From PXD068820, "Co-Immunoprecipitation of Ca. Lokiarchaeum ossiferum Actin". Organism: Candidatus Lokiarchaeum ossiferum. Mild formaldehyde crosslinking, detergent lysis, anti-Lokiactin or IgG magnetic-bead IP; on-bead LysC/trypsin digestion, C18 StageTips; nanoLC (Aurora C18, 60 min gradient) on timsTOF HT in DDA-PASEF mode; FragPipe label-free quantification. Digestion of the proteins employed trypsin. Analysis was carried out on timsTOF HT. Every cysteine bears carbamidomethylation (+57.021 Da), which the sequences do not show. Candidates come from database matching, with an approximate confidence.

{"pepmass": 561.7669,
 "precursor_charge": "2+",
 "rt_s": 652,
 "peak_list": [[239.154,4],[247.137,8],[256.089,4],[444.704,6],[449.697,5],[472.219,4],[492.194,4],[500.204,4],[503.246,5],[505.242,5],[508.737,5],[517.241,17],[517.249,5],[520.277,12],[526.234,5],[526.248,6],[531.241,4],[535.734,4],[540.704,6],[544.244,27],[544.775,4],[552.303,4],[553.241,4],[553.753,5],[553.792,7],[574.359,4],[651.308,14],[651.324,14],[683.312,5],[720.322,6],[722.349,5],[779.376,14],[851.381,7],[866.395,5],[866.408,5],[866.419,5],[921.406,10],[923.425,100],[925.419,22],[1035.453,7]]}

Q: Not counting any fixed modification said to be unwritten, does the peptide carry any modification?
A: None.

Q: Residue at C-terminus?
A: Lysine, written K.

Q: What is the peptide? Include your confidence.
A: AQGSQMTSGQK - confident, 99%

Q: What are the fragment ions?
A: b5 472.22 | y5-NH3 503.25 | y10-H2O(2+) 517.24 | y5 520.28 | y10(2+) 526.25 | y6 651.31 | y7 779.38 | y8 866.41 | y9 923.43

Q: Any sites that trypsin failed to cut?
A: Missed sites: 0.

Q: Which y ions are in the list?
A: y5, y6, y7, y8, y9 and y10.